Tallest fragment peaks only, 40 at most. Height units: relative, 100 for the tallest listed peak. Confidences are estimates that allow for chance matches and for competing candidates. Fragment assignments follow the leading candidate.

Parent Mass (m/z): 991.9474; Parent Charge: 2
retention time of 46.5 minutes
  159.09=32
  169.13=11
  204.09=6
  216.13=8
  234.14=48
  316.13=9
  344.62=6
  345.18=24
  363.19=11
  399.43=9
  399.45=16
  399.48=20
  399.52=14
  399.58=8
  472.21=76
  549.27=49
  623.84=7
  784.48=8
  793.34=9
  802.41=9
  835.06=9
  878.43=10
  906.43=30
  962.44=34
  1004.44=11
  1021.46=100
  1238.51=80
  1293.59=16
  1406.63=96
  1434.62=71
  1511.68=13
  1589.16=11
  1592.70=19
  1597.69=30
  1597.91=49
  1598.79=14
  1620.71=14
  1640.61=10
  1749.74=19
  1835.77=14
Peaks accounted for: 159.09 immonium W, 216.13 y2-H2O+, 234.14 y2+, 316.13 int(WE), 345.18 y3-H2O+, 363.19 y3+, 472.21 b4+, 549.27 y4+, 793.34 b7+, 802.41 y7+, 878.43 a8+, 906.43 b8+, 962.44 y8+, 1004.44 b9-NH3+, 1021.46 b9+, 1238.51 b11+, 1406.63 a13+, 1434.62 b13+, 1511.68 y13+, 1620.71 b14+, 1749.74 b15+
Top candidate: RAEDYGTIDC[+57.0215]GPVWESK
Probability correct: 0.99
Modified residues: carbamidomethylation on C10 | Elemental formula: C85H127N23O30S | Calculated monoisotopic mass: 1981.8840 Da | Precursor mass error: -1.9 ppm | Matched intensity: 73% | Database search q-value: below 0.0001

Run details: Source species: Schistosoma mansoni. Experimental condition: material: esophageal fragment of adult worm; time: adult, 45 days after mouse infection. Enzyme: trypsin. Note that the instrument was Q Exactive HF.